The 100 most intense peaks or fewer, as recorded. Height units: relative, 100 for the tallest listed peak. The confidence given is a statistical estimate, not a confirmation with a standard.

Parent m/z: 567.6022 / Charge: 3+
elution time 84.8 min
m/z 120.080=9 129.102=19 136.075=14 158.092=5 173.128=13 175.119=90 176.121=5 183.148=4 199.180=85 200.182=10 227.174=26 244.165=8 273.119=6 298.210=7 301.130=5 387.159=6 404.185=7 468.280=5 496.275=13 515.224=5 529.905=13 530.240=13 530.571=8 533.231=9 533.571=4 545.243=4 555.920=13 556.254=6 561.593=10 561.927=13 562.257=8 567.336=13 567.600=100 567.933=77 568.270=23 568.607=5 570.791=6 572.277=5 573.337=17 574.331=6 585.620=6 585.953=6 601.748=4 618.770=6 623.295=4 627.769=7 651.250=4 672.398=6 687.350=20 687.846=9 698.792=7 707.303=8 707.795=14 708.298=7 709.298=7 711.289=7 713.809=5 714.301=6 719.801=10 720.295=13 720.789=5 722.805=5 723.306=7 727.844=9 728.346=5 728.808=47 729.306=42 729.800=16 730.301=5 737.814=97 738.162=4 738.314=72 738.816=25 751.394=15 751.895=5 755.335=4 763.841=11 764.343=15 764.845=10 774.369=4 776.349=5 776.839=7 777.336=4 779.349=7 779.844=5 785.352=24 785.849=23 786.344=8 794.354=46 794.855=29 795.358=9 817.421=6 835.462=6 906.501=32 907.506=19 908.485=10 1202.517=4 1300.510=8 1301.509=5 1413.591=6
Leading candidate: none found
Observed mass: 1699.785 Da

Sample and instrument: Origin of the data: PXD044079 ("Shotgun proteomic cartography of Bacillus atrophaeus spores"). Sample species: Bacillus atrophaeus ATCC 9372. Sample details: strain: ATCC 9372; material: spores; extract: SDS-PAGE single band, trypsin digest. The sample was digested using trypsin. Tandem mass spectra were obtained on Q Exactive HF.